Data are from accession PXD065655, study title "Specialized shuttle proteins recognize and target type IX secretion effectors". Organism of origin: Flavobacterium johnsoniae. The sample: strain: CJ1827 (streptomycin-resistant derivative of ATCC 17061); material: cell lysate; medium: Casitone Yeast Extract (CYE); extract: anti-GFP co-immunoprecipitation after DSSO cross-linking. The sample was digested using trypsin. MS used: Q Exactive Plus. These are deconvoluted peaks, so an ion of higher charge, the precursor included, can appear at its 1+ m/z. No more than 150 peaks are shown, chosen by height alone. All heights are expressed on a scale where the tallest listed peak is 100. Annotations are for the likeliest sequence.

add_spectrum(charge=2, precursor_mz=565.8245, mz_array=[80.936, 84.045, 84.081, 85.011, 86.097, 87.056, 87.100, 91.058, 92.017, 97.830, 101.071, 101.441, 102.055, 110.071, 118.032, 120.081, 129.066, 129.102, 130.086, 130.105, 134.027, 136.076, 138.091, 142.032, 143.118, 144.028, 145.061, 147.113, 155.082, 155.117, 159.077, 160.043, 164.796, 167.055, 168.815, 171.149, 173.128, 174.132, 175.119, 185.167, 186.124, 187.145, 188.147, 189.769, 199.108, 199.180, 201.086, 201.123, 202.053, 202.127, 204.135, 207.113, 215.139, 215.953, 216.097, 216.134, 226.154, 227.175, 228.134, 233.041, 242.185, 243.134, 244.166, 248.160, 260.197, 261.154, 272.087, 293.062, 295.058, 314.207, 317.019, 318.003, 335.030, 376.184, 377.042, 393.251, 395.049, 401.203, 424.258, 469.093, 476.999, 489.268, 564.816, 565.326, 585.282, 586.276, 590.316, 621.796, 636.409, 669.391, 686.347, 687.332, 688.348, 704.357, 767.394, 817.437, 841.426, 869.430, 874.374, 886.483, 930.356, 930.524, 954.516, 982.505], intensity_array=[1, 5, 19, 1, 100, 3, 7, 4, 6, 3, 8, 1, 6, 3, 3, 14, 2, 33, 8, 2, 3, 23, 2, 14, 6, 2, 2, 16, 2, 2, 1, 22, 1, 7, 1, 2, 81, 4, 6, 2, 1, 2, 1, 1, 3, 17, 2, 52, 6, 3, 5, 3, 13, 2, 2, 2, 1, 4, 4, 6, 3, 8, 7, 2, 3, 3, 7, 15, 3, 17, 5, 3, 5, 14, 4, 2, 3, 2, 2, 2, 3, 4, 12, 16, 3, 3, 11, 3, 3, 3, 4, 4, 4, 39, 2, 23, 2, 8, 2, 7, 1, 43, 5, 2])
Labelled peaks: 147.113 is y1 +K | 204.135 is y2 +G | 376.184 is y3 +D[Carbamidomethyl] | 489.268 is y4 +I | 590.316 is y5 +T | 704.357 is y6 +N | 817.437 is y7 +I | 930.524 is y8 +L | 201.123 is b2 +TV | 314.207 is b3 +L | 129.102 is y1-H2O | 130.086 is y1-NH3 | 186.124 is y2-H2O | 686.347 is y6-H2O | 687.332 is y6-NH3 | 173.128 is a2 | 187.145 is TI-CO internal | 199.180 is LI-CO internal | 215.139 is TI internal | 216.097 is NT internal | 227.175 is LI internal | 228.134 is IN internal | 84.081 is immonium K-NH3 | 86.097 is immonium L/I | 87.056 is immonium N | 87.100 is immonium L/I 13C | 130.105 is y1-H2O 13C | 174.132 is a2 13C | 202.127 is b2 13C
Suggested sequence: TVLINTID[Carbamidomethyl]GK
Reliability: outside chance
Next best: TVLINTLD[Carbamidomethyl]GK, outside chance
The sequence fits with Ile and with Leu.